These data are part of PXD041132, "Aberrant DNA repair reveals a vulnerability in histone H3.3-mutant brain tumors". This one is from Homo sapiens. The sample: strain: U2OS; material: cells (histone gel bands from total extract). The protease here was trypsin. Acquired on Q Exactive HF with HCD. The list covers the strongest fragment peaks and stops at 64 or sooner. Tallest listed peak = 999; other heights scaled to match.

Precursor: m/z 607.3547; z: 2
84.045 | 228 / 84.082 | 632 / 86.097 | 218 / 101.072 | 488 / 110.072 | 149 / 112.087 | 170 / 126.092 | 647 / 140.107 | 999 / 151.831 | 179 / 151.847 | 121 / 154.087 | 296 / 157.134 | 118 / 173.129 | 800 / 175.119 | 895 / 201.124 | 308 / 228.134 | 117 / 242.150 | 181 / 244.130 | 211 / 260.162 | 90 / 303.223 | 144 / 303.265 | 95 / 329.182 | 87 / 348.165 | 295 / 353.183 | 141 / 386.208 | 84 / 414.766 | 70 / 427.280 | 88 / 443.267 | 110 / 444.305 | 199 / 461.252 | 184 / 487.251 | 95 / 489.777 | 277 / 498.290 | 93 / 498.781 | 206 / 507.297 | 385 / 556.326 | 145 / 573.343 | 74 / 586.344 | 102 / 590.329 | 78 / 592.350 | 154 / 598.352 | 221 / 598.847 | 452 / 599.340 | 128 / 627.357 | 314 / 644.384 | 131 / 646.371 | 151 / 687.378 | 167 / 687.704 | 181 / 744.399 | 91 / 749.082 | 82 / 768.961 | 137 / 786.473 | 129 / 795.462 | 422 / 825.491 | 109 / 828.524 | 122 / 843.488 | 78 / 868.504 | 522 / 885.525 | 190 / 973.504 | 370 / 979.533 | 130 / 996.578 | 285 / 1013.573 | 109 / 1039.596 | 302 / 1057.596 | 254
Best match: SLQGK(prop)AELRR
Estimated confidence: leaning
Other candidates: ISQLQAELRR (doubtful)
The fragments do not clearly separate these candidates.
Precursor neutral mass: 1212.695 Da
Explained peaks (first sequence): imm. E-H2O at 84.045; imm. L/I at 86.097; imm. Q at 101.072; imm. R-NH3 at 112.087; a2 at 173.129; y1 at 175.119; b2 at 201.124; int(LQ) at 242.150; b3 at 329.182; b4 at 386.208; y3-NH3 at 427.280; y7++ at 443.267; y3 at 444.305; y8-H2O++ at 498.290; y8-NH3++ at 498.781; y8++ at 507.297; y4-NH3 at 556.326; y4 at 573.343; parent-H2O++ at 598.352; parent-NH3++ at 598.847; y5-NH3 at 627.357; y5 at 644.384; y7-NH3 at 868.504; y7 at 885.525; b9 at 1039.596